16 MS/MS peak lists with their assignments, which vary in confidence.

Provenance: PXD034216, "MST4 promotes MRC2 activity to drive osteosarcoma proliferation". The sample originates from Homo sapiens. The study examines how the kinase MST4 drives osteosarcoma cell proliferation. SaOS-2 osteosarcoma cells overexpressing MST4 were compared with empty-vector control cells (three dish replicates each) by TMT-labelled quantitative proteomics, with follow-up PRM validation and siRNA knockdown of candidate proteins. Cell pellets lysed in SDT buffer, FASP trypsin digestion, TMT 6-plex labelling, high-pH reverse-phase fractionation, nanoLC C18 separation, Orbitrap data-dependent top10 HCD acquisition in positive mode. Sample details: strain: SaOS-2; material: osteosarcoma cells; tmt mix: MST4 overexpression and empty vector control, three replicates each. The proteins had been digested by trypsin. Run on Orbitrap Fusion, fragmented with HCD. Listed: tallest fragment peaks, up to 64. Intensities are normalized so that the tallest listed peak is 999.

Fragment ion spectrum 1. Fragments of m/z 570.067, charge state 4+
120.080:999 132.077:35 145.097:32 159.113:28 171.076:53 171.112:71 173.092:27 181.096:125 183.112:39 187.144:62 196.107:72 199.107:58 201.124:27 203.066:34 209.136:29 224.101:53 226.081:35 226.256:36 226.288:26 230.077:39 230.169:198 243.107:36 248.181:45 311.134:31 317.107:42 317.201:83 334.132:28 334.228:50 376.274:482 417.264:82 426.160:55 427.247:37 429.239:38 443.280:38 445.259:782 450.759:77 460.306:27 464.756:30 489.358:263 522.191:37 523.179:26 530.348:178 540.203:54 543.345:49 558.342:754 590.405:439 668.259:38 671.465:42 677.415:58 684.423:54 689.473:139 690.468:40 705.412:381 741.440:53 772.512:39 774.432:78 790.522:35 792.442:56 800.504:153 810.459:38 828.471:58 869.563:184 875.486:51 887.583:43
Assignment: (+229.16)-SQIFST(-18.01)ASDNQPTVTIK(+229.16) (0.40); or (+229.16)-SQIFSTAS(-18.01)DNQPTVTIK(+229.16) (0.25); or (+229.16)-SQIFSTASD(-18.01)NQPTVTIK(+229.16) (0.10); or (+229.16)-SQIFSTASDNQPT(-18.01)VTIK(+229.16) (0.10)
Taxon: Homo sapiens
Peak assignments under the best match: immonium F 120.080; b2 445.259; b3 558.342; y1 376.274; y3 590.405; b4 705.412; y2 489.358; intact tag 230.169; y6-H2O 869.563; a3 530.348; y4 689.473; internal PT-H2O 181.096; b1 317.201; a2 417.264; b5-H2O 774.432; internal PT-CO 171.112; internal PT 199.107; a4 677.415; b5 792.442; internal ST(-18.01) 171.076; b6 875.486; y4-H2O 671.465; internal SDN 317.107; internal TV-H2O 183.112; internal DN 230.077; y5-H2O 772.512; b2-H2O 427.247; internal NQ 243.107; y5 790.522; internal SD 203.066; internal TV 201.124

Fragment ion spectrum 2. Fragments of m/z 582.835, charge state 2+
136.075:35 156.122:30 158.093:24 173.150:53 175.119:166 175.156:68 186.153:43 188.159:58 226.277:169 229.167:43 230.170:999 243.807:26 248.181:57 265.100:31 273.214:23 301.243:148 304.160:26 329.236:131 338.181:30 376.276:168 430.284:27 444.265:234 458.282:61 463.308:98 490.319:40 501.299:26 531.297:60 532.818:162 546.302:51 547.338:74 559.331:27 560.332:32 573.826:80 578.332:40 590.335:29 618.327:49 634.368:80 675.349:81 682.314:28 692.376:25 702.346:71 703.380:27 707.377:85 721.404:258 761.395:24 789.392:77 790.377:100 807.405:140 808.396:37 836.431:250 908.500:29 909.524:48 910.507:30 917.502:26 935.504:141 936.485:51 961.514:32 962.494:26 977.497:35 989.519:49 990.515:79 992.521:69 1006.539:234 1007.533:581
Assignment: (+229.16)-VDSSGNK(+229.16) (0.99)
Mods: a TMT 6/10/11-plex tag on the N-terminus and a TMT 6/10/11-plex tag on K7; Calculated monoisotopic mass: 1163.6552 Da; Taxon: Homo sapiens; Stretches of unproven order: none
Peak assignments: intact tag 230.170; y5 721.404; y6 836.431; b2 444.265; y1 376.276; a1 301.243; b1 329.236; b5 675.349; y4 634.368; precursor-H2O++ 573.826; b6 789.392; y3 547.338; b3 531.297; b4 618.327; y2 490.319; a4 590.335; a6 761.395

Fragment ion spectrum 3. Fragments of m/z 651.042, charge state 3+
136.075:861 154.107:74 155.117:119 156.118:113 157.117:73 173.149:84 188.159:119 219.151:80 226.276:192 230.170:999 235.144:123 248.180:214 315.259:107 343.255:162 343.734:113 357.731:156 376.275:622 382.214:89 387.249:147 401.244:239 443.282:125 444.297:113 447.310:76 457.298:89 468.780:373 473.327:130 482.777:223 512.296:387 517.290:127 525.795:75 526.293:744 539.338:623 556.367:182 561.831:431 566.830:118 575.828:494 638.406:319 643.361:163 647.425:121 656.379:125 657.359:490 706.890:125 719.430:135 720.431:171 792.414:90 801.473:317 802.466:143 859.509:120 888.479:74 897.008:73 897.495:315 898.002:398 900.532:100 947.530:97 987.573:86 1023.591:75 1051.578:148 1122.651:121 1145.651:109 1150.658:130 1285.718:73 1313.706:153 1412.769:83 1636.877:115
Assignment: GRK(+229.16)ESYSIYVYK(+229.16) (0.35)
Peak assignments: intact tag 230.170; immonium Y 136.075; y2 539.338; y1 376.275; b8++ 575.828; b9++ 657.359; y3 638.406; y4 801.473; y4++ 401.244; b9 1313.706; b8 1150.658; b10++ 706.890; a8 1122.651; b8-H2O++ 566.830; y11++ 947.530; b10 1412.769; a9 1285.718

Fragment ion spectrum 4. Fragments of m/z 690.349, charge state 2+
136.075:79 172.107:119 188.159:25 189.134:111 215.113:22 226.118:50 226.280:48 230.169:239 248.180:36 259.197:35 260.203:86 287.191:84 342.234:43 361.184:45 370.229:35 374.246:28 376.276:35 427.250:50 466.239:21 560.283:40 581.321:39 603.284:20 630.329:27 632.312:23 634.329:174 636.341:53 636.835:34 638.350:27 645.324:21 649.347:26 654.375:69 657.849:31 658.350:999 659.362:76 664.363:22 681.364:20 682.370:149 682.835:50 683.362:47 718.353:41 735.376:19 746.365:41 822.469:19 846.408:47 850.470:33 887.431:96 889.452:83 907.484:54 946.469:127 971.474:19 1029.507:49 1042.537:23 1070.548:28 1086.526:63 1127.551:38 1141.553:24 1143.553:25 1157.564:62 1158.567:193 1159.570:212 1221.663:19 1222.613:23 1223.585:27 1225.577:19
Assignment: (+229.16)-GM(+15.99)GPGTPAGYGR(+14.02) (0.90)
Mods: a TMT 6/10/11-plex tag on the N-terminus, oxidation on M2 and methylation on R12; Calculated monoisotopic mass: 1378.6866 Da; Taxon: Homo sapiens; Stretches of unproven order: P4-G5, P7-A8, Y10-G11
Peak assignments: precursor-CH4SO++ 658.350; intact tag 230.169; y6 634.329; b6-CH4SO 682.370; y10 946.469; y1-NH3 172.107; y1 189.134; b1 287.191; y9 889.452; immonium Y 136.075; b9-CH4SO 907.484; internal PAG 226.118; b3-CH4SO 427.250; y11-CH4SO 1029.507; y7-NH3 718.353; b6 746.365; b5-CH4SO 581.321; b2-CH4SO 370.229; a1 259.197; b10-CH4SO 1070.548; y4 466.239; b5 645.324; b9 971.474; y7 735.376

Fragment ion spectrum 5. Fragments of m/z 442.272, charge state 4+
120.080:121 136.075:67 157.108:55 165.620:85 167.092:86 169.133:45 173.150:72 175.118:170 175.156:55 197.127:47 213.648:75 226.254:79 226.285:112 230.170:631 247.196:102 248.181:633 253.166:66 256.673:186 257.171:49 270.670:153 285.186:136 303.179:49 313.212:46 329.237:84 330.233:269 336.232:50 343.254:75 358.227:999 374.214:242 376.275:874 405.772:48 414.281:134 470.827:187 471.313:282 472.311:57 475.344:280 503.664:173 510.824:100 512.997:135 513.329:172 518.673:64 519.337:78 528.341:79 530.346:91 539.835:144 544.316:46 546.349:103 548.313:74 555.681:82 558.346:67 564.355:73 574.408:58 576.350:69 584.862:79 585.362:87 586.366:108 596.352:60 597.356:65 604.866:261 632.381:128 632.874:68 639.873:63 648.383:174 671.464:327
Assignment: (+229.16)-QLSGNN(-17.03)IRPVVK(+229.16) (0.55); or (+229.16)-QLSGN(-17.03)NIRPVVK(+229.16) (0.15)
Peak assignments under the best match: b1 358.227; y1 376.275; intact tag 230.170; y4 671.464; b2 471.313; y2 475.344; a1 330.233; y9++ 604.866; y6++ 470.827; y10++ 648.383; y5++ 414.281; y7-NH3++ 510.824; a3 530.346; y7++ 519.337; b8++ 548.313; y8++ 576.350; b3 558.346; b4-H2O 597.356; y10-NH3++ 639.873; y9-NH3++ 596.352; y3 574.408; y4++ 336.232; y5-NH3++ 405.772; internal PV 197.127; internal PV-CO 169.133

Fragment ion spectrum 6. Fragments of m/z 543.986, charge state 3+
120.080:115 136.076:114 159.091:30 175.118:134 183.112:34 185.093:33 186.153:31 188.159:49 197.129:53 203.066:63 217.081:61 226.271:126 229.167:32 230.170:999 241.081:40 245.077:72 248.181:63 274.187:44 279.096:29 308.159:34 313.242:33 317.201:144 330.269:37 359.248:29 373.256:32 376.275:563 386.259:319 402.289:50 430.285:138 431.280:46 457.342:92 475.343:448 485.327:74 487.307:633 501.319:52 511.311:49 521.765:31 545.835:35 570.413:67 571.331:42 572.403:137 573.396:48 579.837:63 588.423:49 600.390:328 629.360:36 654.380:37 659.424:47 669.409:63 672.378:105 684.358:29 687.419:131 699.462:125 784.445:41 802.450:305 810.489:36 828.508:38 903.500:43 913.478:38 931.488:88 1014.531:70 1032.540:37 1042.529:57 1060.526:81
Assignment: no reliable match

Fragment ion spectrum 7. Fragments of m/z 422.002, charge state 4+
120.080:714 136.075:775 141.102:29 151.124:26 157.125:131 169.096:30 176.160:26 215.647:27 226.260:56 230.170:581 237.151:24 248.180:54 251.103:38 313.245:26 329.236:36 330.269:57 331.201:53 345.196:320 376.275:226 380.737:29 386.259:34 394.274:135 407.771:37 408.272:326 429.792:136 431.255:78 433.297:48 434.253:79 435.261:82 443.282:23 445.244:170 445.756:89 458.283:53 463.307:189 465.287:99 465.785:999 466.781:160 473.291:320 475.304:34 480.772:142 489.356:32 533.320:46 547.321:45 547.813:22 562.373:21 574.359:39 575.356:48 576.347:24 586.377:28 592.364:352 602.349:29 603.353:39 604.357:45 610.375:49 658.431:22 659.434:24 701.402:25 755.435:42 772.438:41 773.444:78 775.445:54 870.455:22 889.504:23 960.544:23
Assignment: (+229.16)-DLK(+229.16)DYFS(-18.01)K(+229.16) (0.25)
Peak assignments: b4++ 465.785; immonium Y 136.075; immonium F 120.080; intact tag 230.170; y3 592.364; b3++ 408.272; b1 345.196; internal K(+229.16)D 473.291; y1 376.275; b2 458.283; b5++ 547.321; y4 755.435; y3-H2O 574.359; internal LK(+229.16)D 586.377; y5 870.455

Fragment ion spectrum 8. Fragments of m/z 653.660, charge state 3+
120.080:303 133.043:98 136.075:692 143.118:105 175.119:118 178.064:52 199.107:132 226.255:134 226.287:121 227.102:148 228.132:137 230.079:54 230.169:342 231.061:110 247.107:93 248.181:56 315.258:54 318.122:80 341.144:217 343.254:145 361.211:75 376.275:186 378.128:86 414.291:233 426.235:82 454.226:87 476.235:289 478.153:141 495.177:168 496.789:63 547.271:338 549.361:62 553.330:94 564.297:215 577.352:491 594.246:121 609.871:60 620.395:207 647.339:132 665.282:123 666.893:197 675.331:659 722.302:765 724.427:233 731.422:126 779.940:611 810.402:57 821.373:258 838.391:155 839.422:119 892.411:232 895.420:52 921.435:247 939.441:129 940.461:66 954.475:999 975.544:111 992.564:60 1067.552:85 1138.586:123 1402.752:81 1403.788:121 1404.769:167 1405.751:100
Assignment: (+229.16)-LAYFN(+0.98)DIAVGAVC(+57.02)C(+57.02)R (0.95)
Mods: a TMT 6/10/11-plex tag on the N-terminus, deamidation on N5, carbamidomethylation on C13 and carbamidomethylation on C14; Calculated monoisotopic mass: 1957.9593 Da; Taxon: Homo sapiens; Stretches of unproven order: N5-D6
Peak assignments: b6 954.475; y6 722.302; immonium Y 136.075; b3 577.352; intact tag 230.169; immonium F 120.080; y7 821.373; b2 414.291; b4 724.427; y8 892.411; y3 495.177; b1 343.254; y3-NH3 478.153; internal AVG 228.132; b8 1138.586; y5 665.282; y4 594.246; y1 175.119; internal N(+0.98)D 231.061; immonium C(cam) 133.043; internal FN(+0.98)D 378.128; b7 1067.552; y2-NH3 318.122; a3 549.361; a1 315.258

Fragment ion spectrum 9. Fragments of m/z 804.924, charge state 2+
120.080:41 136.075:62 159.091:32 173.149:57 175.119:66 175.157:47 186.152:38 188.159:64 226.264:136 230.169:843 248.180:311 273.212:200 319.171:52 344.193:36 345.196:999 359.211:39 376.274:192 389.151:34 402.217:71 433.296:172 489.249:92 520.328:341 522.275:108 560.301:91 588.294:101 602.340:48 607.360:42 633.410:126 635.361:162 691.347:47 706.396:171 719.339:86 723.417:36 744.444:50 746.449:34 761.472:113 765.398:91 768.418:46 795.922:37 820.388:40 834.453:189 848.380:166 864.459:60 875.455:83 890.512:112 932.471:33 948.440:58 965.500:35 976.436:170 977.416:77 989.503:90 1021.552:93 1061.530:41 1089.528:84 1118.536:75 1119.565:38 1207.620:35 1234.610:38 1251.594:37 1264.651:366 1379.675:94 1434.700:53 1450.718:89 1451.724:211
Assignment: (+229.16)-N(+0.98)GWMEQISGK(+229.16) (0.99)
Mods: a TMT 6/10/11-plex tag on the N-terminus, deamidation on N1 and a TMT 6/10/11-plex tag on K10; Calculated monoisotopic mass: 1607.8383 Da; Taxon: Homo sapiens; Stretches of unproven order: none
Peak assignments: b1 345.196; intact tag 230.169; y9 1264.651; y3 520.328; y1 376.274; y2 433.296; b6 976.436; b5 848.380; y4 633.410; y5 761.472; y6 890.512; b3 588.294; y7 1021.552; a3 560.301; b4 719.339; b7 1089.528; b2 402.217; a6 948.440; y5-NH3 744.444; a7 1061.530; a5 820.388; precursor-H2O++ 795.922; y8 1207.620; internal MEQ 389.151; immonium W 159.091

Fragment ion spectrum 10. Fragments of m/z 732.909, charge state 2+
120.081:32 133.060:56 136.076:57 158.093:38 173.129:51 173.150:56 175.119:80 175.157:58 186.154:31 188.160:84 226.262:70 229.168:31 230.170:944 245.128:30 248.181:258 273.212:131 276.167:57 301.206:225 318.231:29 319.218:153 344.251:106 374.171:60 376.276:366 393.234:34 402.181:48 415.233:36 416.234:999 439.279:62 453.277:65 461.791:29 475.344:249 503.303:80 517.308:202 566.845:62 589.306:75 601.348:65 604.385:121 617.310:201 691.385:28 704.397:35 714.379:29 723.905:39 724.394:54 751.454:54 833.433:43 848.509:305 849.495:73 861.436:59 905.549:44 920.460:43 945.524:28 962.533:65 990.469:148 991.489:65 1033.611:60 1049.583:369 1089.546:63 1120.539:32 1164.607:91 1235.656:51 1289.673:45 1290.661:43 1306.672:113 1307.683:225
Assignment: (+229.16)-AN(+0.98)SNPFEVK(+229.16) (0.99)
Mods: a TMT 6/10/11-plex tag on the N-terminus, deamidation on N2 and a TMT 6/10/11-plex tag on K9; Calculated monoisotopic mass: 1463.8026 Da; Taxon: Homo sapiens; Stretches of unproven order: S3-N4
Peak assignments: b2 416.234; intact tag 230.170; y7 1049.583; y1 376.276; y5 848.509; y2 475.344; b1 301.206; b4 617.310; b7 990.469; a1 273.212; y3 604.385; y8 1164.607; b8 1089.546; internal PFE 374.171; b6 861.436; y4 751.454; precursor-NH3++ 724.394; a6 833.433; precursor-H2O++ 723.905; immonium F 120.081; internal PF 245.128; y6-NH3 945.524

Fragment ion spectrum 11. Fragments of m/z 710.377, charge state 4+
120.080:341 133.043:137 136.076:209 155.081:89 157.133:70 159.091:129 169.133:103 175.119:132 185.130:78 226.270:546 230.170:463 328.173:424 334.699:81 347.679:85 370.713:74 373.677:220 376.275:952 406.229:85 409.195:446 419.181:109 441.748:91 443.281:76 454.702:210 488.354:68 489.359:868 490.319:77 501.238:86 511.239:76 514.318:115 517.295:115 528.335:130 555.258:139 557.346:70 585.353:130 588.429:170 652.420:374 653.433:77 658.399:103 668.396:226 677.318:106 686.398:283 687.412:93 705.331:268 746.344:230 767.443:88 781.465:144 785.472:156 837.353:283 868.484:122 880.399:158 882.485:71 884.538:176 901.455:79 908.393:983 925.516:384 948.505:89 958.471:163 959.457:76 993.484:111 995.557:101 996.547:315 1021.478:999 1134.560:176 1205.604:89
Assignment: (+229.16)-AAAAATVVPPM(+15.99)VGGPPFVGPVGFGPGDR with an M+2 precursor (0.65); or (+229.16)-AAAAATVVPPMVGGP(+15.99)PFVGPVGFGPGDR with an M+2 precursor (0.05); or (+229.16)-AAAAATVVPPMVGGPP(+15.99)FVGPVGFGPGDR with an M+2 precursor (0.05); or (+229.16)-AAAAATVVP(+15.99)PMVGGPPFVGPVGFGPGDR with an M+2 precursor (0.05)
Taxon: Homo sapiens
Peak assignments under the best match: intact tag 230.170; immonium F 120.080; b6 686.398; y7 705.331; b6-H2O 668.396; b8 884.538; y10 958.471; b7 785.472; y1 175.119; b5 585.353; b4 514.318; y5 501.238; y9 901.455; b3 443.281

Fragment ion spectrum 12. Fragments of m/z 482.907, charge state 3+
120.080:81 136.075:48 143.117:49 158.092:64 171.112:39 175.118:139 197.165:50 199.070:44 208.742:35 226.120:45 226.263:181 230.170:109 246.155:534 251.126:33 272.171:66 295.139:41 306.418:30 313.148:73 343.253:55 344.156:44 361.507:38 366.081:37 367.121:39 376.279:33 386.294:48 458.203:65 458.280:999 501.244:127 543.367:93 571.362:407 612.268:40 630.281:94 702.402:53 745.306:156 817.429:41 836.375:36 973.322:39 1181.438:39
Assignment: (+229.16)-LDLMDEGT(-18.01)DAR (0.80); or (+229.16)-LDLMDEGTD(-18.01)AR (0.05)
Peak assignments under the best match: b2 458.280; y2 246.155; b3 571.362; y7 745.306; y1 175.118; y5 501.244; intact tag 230.170; y6 630.281; a3 543.367; y1-NH3 158.092; b1 343.253; b4 702.402; y3-NH3 344.156; internal T(-18.01)D 199.070; b5 817.429; y6-H2O 612.268; y5++ 251.126

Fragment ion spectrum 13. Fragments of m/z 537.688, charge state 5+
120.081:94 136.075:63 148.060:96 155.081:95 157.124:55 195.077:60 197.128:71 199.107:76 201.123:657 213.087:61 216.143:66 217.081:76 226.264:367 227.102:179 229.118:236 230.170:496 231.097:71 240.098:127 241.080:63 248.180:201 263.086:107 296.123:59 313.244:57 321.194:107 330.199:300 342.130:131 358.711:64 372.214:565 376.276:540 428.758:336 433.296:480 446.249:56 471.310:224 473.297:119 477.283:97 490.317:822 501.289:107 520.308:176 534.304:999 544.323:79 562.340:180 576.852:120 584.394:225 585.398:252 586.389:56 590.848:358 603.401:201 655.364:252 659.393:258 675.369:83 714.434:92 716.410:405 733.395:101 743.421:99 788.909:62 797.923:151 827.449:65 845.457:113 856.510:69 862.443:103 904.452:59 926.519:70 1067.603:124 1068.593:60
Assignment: (+229.16)-IREDLPNLES(-18.01)SEETEQINK(+229.16) (0.40); or (+229.16)-IREDLPNLESS(-18.01)EETEQINK(+229.16) (0.40)
Taxon: Homo sapiens
Peak assignments under the best match: b7++ 534.304; y2 490.317; internal DL-CO 201.123; b4++ 372.214; y1 376.276; intact tag 230.170; b8++ 590.848; b5++ 428.758; b9++ 655.364; internal DL 229.118; y3 603.401; b12++ 797.923; b7 1067.603; y2-NH3 473.297; b13++ 862.443; b11++ 733.395; b4 743.421; b6++ 477.283; y4-NH3 714.434; internal SE 217.081; internal ET 231.097; b5 856.510; b12-H2O++ 788.909; internal ET-H2O 213.087; b14-NH3++ 904.452

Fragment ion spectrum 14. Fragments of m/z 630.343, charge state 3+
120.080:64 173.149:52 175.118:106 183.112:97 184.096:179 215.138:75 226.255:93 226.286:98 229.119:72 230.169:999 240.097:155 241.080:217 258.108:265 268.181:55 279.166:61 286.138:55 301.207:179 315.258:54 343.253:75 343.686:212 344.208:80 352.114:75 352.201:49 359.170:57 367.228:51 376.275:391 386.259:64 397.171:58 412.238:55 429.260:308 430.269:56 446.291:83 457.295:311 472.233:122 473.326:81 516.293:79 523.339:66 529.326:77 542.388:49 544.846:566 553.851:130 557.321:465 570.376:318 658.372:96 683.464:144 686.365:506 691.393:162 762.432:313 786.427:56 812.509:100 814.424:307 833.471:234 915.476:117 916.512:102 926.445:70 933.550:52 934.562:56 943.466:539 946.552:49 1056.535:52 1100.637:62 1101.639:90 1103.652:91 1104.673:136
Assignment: (+229.16)-AQQEQELAAD(-18.01)AFK(+229.16) (0.90)
Mods: a TMT 6/10/11-plex tag on the N-terminus, dehydration on D10 and a TMT 6/10/11-plex tag on K13; Calculated monoisotopic mass: 1888.0096 Da; Taxon: Homo sapiens; Stretches of unproven order: D10-A11
Peak assignments: intact tag 230.169; b6 943.466; b4 686.365; b3 557.321; y1 376.275; y5 762.432; b2 429.260; b5 814.424; y6 833.471; b1 301.207; y4 691.393; internal AAD(-18.01) 240.097; a4 658.372; a3 529.326; b6-NH3 926.445; y2 523.339; immonium F 120.080; a5 786.427; b2-NH3 412.238; b7 1056.535; y7 946.552

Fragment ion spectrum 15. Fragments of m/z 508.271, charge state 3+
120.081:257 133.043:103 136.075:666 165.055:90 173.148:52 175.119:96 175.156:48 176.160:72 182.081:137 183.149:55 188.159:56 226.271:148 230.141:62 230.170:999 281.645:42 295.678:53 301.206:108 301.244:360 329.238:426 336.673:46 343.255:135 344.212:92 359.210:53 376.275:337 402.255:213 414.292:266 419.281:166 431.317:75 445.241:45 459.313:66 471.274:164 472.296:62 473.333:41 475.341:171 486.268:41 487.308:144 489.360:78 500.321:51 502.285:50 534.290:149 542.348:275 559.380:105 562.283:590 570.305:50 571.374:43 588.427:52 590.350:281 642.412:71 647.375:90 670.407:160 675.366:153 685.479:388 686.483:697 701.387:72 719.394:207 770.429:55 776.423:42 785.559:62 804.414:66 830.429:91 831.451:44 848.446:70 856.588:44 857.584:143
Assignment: (+229.16)-ATC(+57.02)LEEMT(-18.01)K(+229.16) (0.90)
Mods: a TMT 6/10/11-plex tag on the N-terminus, carbamidomethylation on C3, dehydration on T8 and a TMT 6/10/11-plex tag on K9; Calculated monoisotopic mass: 1521.7937 Da; Taxon: Homo sapiens; Stretches of unproven order: none
Peak assignments: intact tag 230.170; b3 562.283; y1 376.275; y3 590.350; b2 402.255; y4 719.394; b4 675.366; a3 534.290; b1 301.206; immonium C(cam) 133.043; y5-H2O 830.429; a4 647.375; y4-H2O 701.387; y5 848.446; y2 459.313; b5 804.414; y3++ 295.678

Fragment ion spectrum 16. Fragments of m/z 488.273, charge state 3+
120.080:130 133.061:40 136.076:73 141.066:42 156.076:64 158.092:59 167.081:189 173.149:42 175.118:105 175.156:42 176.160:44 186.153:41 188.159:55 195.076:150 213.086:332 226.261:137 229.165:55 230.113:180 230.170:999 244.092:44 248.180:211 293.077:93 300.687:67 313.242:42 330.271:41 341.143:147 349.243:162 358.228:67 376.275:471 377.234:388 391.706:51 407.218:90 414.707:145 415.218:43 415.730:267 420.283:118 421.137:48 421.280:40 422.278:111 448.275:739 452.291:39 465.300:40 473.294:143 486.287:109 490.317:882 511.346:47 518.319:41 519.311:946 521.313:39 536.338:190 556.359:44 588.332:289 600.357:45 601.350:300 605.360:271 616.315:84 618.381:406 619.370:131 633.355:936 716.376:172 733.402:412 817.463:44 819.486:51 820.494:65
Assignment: (+229.16)-FAANPN(+0.98)QNK(+229.16) (0.95)
Mods: a TMT 6/10/11-plex tag on the N-terminus, deamidation on N6 and a TMT 6/10/11-plex tag on K9; Calculated monoisotopic mass: 1461.7982 Da; Taxon: Homo sapiens; Stretches of unproven order: none
Peak assignments: intact tag 230.170; b3 519.311; b4 633.355; y2 490.317; b2 448.275; y1 376.275; y4 733.402; y3 618.381; b1 377.234; internal PN(+0.98) 213.086; y3-NH3 601.350; a4 605.360; y5++ 415.730; y4-NH3 716.376; a1 349.243; internal PN(+0.98)Q 341.143; y2-NH3 473.294; immonium F 120.080; a2 420.283; y5-NH3++ 407.218; internal N(+0.98)Q 244.092